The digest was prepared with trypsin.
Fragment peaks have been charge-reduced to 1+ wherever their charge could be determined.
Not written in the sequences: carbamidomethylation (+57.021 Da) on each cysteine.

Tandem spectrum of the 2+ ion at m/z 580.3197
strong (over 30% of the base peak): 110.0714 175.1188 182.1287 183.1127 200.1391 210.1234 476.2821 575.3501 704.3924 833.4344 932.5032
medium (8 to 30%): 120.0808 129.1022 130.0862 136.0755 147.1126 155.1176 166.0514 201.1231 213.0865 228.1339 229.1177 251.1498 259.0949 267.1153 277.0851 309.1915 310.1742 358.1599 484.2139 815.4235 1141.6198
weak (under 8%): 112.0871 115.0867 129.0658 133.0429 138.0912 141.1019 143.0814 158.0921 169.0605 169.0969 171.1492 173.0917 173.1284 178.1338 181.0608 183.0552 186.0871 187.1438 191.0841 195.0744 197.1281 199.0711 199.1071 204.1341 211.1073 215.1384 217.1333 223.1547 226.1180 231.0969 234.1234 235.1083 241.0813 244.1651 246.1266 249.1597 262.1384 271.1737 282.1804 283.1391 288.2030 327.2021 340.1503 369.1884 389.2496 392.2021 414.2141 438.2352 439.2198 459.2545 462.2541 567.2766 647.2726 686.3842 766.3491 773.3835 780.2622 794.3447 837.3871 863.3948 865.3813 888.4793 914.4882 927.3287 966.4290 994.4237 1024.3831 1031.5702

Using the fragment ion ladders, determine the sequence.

The neutral mass of the precursor (m/z 580.3197, 2+) is 1158.625 Da.

y ions in order from the C-terminus, measured from water plus a proton (19.018):
y1 175.1188: +156.1010 = R
y2 288.2030: +113.0842 = L/I
y3 389.2496: +101.0466 = T
y4 476.2821: +87.0325 = S
y5 575.3501: +99.0680 = V
y6 704.3924: +129.0423 = E
y7 833.4344: +129.0420 = E
y8 932.5032: +99.0688 = V
y9 1031.5702: +99.0670 = V
Interval from the last y ion to the full peptide (MH+): 128.06 = Q

b series (read from the N-terminus; start 1.007, a proton):
b2 228.1339: +227.1266 = a gap that fits A + R, or L/I + N, or Q + V (order open)
b3 327.2021: +99.0682 = V

The sequence assigned to this spectrum is QVVEEVSTLR, and its computed mass is 1158.624 Da. Note that the steps do not separate L from I.

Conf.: 99%
Fragment annotation:
112.0871  Imm-R-NH3
158.0921  y1-NH3
175.1188  y1
187.1438  int(TL-CO)
197.1281  int(TL-H2O)
200.1391  a2
201.1231  int(VE-CO)
210.1234  b2-H2O
211.1073  b2-NH3
215.1384  int(TL)
228.1339  b2
229.1177  int(VE)
271.1737  y2-NH3
288.2030  y2
309.1915  b3-H2O
310.1742  b3-NH3
327.2021  b3
340.1503  int(VEE-H2O)
358.1599  int(VEE)
389.2496  y3
438.2352  b4-H2O
439.2198  b4-NH3
459.2545  y4-NH3
476.2821  y4
567.2766  b5-H2O
575.3501  y5
686.3842  y6-H2O
704.3924  y6
815.4235  y7-H2O
833.4344  y7
914.4882  y8-H2O
932.5032  y8
1031.5702  y9